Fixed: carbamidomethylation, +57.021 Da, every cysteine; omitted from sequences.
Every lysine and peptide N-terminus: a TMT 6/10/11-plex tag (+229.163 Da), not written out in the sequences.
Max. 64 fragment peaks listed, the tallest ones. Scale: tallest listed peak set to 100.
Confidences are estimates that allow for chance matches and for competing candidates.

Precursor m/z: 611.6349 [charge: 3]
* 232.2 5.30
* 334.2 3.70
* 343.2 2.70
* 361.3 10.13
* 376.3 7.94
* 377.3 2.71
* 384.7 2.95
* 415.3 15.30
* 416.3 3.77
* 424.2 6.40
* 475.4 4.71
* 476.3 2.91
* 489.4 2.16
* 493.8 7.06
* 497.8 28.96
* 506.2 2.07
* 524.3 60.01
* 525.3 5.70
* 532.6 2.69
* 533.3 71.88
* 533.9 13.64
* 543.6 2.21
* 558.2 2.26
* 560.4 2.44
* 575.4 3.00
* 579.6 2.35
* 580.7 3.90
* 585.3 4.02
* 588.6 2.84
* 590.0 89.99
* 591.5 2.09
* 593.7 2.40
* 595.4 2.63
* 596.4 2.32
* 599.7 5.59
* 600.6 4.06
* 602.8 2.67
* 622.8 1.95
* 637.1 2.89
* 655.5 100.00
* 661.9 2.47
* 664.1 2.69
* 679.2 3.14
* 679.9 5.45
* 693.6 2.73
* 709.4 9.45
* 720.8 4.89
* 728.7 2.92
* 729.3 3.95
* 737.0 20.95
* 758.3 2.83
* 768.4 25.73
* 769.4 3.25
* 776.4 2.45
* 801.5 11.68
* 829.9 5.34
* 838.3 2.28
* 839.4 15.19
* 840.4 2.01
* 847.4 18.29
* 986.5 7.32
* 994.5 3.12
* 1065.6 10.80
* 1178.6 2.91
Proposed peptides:
1. LDGCTAFALMYEGR (prob. 0.99)
Modifications: only the fixed ones | Error: +1.6 ppm | From protein: Bifunctional 3'-phosphoadenosine 5'-phosphosulfate synthase 1 (PAPSS1, O43252) | Protein positions: 320-333 | Measured neutral mass: 1831.883 Da | Order taken from the database: L1-T5, G13-R14
Fragment matches: 655.5 b10^2+ or y5, 590.0 b9^2+, 533.3 b8^2+, 524.3 y4, 497.8 b7^2+, 768.4 y6, 737.0 b11^2+ or y13-H2O^2+, 847.4 b6, 839.4 y7, 801.5 b12^2+, 1065.6 b8, 361.3 y3, 986.5 y8, 493.8 y8^2+, 525.3 y4 13C, 232.2 y2, 769.4 y6 13C, 994.5 b7, 384.7 y6^2+, 1178.6 b9, 776.4 b5, 840.4 y7 13C

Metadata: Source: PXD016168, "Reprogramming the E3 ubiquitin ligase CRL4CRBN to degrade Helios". The sample originates from Homo sapiens. The sample: run type: fraction series; strain: Jurkat; material: cells; health: T-cell acute lymphoblastic leukemia cell line; time: 4 hours; tmt channels: vehicle (DMSO) x3, ALV1 1 µM, ALV2 1 µM; fraction: 7. Digestion enzyme: trypsin. Acquisition details: instrument Orbitrap Fusion Lumos, fragmentation CID. Fragment tolerance: 0.5 m/z.